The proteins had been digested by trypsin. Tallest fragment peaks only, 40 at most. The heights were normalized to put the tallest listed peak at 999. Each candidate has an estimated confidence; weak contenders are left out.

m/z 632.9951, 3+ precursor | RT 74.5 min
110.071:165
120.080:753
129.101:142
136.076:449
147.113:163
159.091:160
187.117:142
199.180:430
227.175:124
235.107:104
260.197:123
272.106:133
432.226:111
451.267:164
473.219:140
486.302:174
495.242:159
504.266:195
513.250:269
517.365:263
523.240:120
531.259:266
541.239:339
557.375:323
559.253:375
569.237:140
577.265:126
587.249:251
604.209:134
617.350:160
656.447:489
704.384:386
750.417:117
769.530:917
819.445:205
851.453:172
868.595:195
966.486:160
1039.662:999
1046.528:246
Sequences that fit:
1. SLLHLFGYDFSIEDLK	99%
Modifications: none
Calculated monoisotopic mass: 1895.9669 Da
Mass error: -1.8 ppm
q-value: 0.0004
Measured neutral mass: 1895.963 Da
Peptide ends: one end was not made by the enzyme
Stretches of unproven order: S1-H4, L5-Y8, E13-D14
Peaks accounted for: {"imm. F": 120.080, "imm. Y": 136.076, "y6": 704.384, "b9": 1046.528, "y4": 504.266, "y7": 851.453, "imm. H": 110.071, "b4": 451.267, "y1": 147.113, "y5": 617.350, "y8": 966.486, "y1-H2O": 129.101, "y2": 260.197}